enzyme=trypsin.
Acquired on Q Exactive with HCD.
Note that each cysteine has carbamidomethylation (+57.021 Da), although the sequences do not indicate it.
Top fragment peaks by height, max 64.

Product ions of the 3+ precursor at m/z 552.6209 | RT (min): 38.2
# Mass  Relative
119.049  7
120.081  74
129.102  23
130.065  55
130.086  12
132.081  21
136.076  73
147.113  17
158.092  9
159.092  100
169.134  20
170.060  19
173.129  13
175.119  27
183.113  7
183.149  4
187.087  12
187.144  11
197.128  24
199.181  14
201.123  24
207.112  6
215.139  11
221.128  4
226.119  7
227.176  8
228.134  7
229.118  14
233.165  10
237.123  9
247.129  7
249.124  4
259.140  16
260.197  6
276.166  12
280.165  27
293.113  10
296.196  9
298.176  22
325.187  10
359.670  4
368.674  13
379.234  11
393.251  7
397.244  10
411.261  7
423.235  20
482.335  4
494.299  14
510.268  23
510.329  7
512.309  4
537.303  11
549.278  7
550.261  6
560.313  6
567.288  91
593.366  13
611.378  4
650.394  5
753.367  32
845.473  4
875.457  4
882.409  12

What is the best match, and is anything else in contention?
1) VPVTITYEWGSFTR (firm, 99%)

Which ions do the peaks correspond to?
F immonium 120.081, Y immonium 136.076, y1-NH3+ 158.092, W immonium 159.092, a2+ 169.134, int VT-CO 173.129, y1+ 175.119, int VT-H2O 183.113, int TI-CO 187.144, b2+ 197.128, int VT 201.123, int TI 215.139, int FT-CO 221.128, int FT 249.124, y2-NH3+ 259.140, y2+ 276.166, int PVT-H2O 280.165, int YE 293.113, b3+ 296.196, int PVT 298.176, y6-NH3++ 368.674, b4-H2O+ 379.234, b4+ 397.244, int PVTI 411.261, y3+ 423.235, a5+ 482.335, y4+ 510.268, b5+ 510.329, int PVTIT 512.309, y5-H2O+ 549.278, y5-NH3+ 550.261, y5+ 567.288, b6-H2O+ 593.366, b6+ 611.378, y6+ 753.367, y7+ 882.409

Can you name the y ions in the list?
y1, y2, y3, y4, y5, y6 and y7.

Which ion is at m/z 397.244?
m/z 397.244: b4+, the first 4 residues (VPVT), charge 1+.